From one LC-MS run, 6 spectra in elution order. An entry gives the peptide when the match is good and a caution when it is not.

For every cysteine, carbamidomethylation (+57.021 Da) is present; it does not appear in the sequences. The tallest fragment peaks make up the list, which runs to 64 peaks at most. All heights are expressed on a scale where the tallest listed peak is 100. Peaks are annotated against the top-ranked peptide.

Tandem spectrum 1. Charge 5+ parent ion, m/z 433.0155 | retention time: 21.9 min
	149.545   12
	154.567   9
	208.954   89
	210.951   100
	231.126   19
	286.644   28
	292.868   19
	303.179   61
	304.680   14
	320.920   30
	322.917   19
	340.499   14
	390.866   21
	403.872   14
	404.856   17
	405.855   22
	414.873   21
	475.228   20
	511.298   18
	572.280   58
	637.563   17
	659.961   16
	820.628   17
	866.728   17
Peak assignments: y2 (303.179) | y4 (475.228) | y5 (572.280) | y5²⁺ (286.644) | b4 (511.298) | b5²⁺ (304.680)
Top candidate: RKPEPQQDEESKHPGDQR [0.90]
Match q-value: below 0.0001 | Precursor neutral mass: 2160.041 Da | Order not fixed by the main ion series: R1-E4, Q6-H13, G15-D16, Q17-R18

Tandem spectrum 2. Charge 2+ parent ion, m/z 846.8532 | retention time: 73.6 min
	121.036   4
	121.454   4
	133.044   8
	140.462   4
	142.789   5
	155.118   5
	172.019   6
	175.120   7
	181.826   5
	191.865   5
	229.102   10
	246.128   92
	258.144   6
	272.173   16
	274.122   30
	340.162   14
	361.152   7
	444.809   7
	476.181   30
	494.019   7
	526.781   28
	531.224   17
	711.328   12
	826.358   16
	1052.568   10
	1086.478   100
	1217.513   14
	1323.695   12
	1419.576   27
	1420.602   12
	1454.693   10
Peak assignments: y6 (711.328) | y7 (826.358) | y9 (1086.478) | y10 (1217.513) | y12 (1419.576) | b2 (274.122) | b3 (361.152) | b4 (476.181) | y2-H2O (258.144) | a1 (133.044) | a2 (246.128) | MP internal (229.102)
Top candidate: CLSDMPYDSANYEK [0.90]
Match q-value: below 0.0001 | Precursor neutral mass: 1691.692 Da | Order not fixed by the main ion series: C1-L2, P6-Y7, S9-K14

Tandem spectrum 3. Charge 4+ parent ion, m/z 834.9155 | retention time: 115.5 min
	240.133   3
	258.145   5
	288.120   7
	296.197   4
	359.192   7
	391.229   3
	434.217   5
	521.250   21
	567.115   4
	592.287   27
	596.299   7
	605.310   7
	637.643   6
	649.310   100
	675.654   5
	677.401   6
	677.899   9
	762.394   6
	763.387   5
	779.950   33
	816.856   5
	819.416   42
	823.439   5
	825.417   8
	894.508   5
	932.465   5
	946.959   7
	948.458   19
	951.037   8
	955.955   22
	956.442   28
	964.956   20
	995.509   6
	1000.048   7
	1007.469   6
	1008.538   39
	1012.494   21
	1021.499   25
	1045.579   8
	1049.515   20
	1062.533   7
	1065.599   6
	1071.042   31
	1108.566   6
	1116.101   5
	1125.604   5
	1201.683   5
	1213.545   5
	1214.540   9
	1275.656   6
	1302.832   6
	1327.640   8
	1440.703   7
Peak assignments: y4 (434.217) | y5 (521.250) | y6 (592.287) | y7 (649.310) | y8 (762.394) | y9 (819.416) | y10 (948.458) | y11 (1049.515) | b2 (258.145) | b3 (359.192) | b17²⁺ (964.956) | b18²⁺ (1021.499) | b19²⁺ (1071.042) | b20³⁺ (763.387) | b2-H2O (240.133) | b17-H2O²⁺ (955.955) | b17-NH3²⁺ (956.442) | b18-H2O²⁺ (1012.494) | TEG internal (288.120)
Top candidate: EKTPELPTACVHTEYATIVFTEGLGASAMGR [0.90]
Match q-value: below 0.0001 | Precursor neutral mass: 3335.633 Da | Order not fixed by the main ion series: E1-K2, P4-T17, A28-R31

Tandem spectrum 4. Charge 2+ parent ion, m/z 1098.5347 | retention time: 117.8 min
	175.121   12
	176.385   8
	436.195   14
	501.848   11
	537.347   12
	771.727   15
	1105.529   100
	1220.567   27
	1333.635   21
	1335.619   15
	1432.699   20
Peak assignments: y1 (175.121) | y3 (436.195) | y10 (1105.529) | y11 (1220.567) | y12 (1333.635) | y13 (1432.699)
Top candidate: EASFSELVLDPGTSVIDTCR [0.90]
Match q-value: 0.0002 | Precursor neutral mass: 2195.055 Da | Order not fixed by the main ion series: E1-L7, P11-D17, T18-C19

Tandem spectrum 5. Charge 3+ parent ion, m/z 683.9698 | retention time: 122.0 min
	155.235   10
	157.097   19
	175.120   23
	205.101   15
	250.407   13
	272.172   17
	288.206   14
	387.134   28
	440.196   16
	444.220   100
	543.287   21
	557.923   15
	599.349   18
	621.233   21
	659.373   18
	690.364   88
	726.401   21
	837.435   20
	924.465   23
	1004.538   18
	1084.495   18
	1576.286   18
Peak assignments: y1 (175.120) | y4 (444.220) | y5 (543.287) | y6 (690.364) | y7 (837.435) | y8 (924.465) | y9 (1084.495) | a2 (205.101) | PCE internal (387.134)
Top candidate: TMPCEYALCSFFVPGDR [0.90]
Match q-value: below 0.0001 | Precursor neutral mass: 2048.888 Da | Order not fixed by the main ion series: T1-L8, P14-D16

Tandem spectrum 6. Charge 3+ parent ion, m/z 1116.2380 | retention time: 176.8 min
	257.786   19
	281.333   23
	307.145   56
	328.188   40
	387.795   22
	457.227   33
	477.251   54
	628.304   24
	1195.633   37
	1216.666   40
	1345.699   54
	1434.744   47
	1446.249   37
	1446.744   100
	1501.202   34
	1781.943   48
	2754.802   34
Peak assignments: y2 (307.145) | y4 (477.251) | y11 (1216.666) | y13 (1434.744) | b3 (328.188) | b4 (457.227)
Top candidate: LDVENSSDVAVSVLHSLFSMTPLSELVGICK [0.60]
Precursor neutral mass: 3345.692 Da

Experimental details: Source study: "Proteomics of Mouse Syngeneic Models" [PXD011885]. In terms of species, the sample is from Mus musculus. Digestion protease: trypsin. Tandem mass spectra were obtained on Q Exactive by means of HCD fragmentation.